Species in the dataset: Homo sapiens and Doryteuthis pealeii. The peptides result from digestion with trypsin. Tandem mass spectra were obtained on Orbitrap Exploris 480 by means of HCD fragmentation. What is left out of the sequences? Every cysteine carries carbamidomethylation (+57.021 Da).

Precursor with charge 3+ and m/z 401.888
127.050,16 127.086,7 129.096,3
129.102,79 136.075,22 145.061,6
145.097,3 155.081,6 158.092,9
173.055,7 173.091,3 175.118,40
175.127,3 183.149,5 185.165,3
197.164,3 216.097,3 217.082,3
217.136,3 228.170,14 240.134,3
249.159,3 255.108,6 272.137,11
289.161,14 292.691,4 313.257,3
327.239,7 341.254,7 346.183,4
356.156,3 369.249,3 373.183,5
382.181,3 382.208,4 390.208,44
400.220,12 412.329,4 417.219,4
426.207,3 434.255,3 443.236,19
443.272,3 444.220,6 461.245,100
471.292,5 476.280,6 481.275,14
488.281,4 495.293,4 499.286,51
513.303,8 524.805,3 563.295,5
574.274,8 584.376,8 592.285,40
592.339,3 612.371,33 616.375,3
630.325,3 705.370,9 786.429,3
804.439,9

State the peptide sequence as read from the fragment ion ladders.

Precursor m/z 401.888 at 3+ works out to 1202.642 Da neutral mass.

The y ions, taken from the C-terminus, build up from water plus a proton (19.018):
y1 175.118: +156.100 = R
y2 289.161: +114.043 = N
y3 390.208: +101.047 = T
y4 461.245: +71.037 = A
y5 592.285: +131.040 = M
y6 705.370: +113.085 = L/I
y7 804.439: +99.069 = V
Remainder from the last y ion to MH+: 399.21 = a gap, left open

From a start of one proton (1.007), the b ions read from the N-terminal end:
b2 173.055: +172.048 = possibly D + G (order not shown)
b4 400.220: +227.165 = possibly K + V (order not shown)
b5 499.286: +99.066 = V
b6 612.371: +113.085 = L/I

The steps fix <172.048><227.165>VLMATNR, where a mass stands for residues that they leave open. Each L may be isoleucine.

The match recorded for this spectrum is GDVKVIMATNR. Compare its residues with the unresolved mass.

GD accounts for the 172.048 gap (calc. 172.048).
VK accounts for the 227.165 gap (calc. 227.163).
Calculated mass 1202.644 Da; observed 1202.642 Da.

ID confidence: 99%
Assignments: 145.061 (a(2)); 145.097 (int(AT-CO)); 155.081 (int(AT-H2O)); 158.092 (y(1)-NH3); 173.055 (b(2)); 173.091 (int(AT)); 175.118 (y(1)); 216.097 (int(TN)); 228.170 (int(VK)); 272.137 (y(2)-NH3); 289.161 (y(2)); 327.239 (int(VKV)); 341.254 (int(KVI)); 373.183 (y(3)-NH3); 382.208 (b(4)-H2O); 390.208 (y(3)); 400.220 (b(4)); 443.236 (y(4)-H2O); 444.220 (y(4)-NH3); 461.245 (y(4)); 471.292 (a(5)); 481.275 (b(5)-H2O); 499.286 (b(5)); 574.274 (y(5)-H2O); 584.376 (a(6)); 592.285 (y(5)); 612.371 (b(6)); 705.370 (y(6)); 786.429 (y(7)-H2O); 804.439 (y(7))